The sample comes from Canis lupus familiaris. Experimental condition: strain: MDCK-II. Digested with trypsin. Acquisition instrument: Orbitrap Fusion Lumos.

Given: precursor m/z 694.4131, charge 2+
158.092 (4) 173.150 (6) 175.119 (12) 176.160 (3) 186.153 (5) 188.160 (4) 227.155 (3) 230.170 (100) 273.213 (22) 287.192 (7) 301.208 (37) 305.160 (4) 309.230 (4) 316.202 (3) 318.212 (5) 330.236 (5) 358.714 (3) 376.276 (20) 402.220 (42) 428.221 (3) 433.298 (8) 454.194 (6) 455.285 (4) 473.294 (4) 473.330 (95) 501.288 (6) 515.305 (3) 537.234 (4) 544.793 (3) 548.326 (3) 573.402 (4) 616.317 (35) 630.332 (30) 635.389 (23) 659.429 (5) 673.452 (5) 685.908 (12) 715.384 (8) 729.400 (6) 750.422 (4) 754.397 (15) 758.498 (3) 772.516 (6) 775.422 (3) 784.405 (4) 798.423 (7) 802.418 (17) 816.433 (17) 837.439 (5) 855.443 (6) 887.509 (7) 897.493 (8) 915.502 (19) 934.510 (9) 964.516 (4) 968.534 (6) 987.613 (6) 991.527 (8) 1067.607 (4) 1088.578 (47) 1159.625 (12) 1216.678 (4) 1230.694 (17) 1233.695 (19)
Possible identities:
1. (+229.16)-GDLDVSVPK(+229.16)	0.35
Marked peaks: tag ion at 230.17, b1 at 287.19, y1 at 376.28, b2 at 402.22, y2 at 473.33, b3 at 515.31, b4 at 630.33, y4 at 659.43, parent-NH3++ at 685.91, b5 at 729.40, y5 at 758.50, b6-H2O at 798.42, b6 at 816.43, a7 at 887.51, b7-H2O at 897.49, b7 at 915.50